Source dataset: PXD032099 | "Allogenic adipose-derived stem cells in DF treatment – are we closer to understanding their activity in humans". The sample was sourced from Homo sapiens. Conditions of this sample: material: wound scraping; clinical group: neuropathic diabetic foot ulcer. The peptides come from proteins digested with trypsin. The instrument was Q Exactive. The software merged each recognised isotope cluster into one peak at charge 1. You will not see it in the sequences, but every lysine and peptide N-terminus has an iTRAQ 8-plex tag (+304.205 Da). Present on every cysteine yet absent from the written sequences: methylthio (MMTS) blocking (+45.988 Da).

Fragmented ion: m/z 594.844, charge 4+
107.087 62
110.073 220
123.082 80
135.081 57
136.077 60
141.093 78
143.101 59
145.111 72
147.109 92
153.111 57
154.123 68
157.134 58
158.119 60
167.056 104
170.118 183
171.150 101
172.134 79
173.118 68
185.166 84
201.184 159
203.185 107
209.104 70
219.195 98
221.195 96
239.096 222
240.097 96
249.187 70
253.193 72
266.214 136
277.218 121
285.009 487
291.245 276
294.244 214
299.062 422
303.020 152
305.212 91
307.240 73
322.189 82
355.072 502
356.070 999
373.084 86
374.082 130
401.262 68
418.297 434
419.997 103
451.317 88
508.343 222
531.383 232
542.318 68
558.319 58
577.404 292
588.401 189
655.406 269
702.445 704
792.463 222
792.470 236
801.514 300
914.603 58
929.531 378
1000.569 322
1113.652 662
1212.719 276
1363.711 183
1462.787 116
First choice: LLGNVLVCVLAHHFGK as its M+2 isotope, 0.90
Modifications: only the fixed ones
Formula: C95[13C]14H180N28[15N]2O24S2
Protein match: Hemoglobin subunit beta (HBB, P68871)
Protein's organism: Homo sapiens
Measured neutral mass: 2375.347 Da (M+2 peak)
Marked peaks: 110.073 = H immonium | 305.212 = intact tag | 322.189 = internal LAH | 418.297 = b1+ | 451.317 = y1+ | 508.343 = y2+ | 531.383 = b2+ | 558.319 = y12+++ | 588.401 = b3+ | 655.406 = y3+ | 702.445 = b4+ | 792.470 = y4+ | 801.514 = b5+ | 914.603 = b6+ | 929.531 = y5+ | 1000.569 = y6+ | 1113.652 = y7+ | 1212.719 = y8+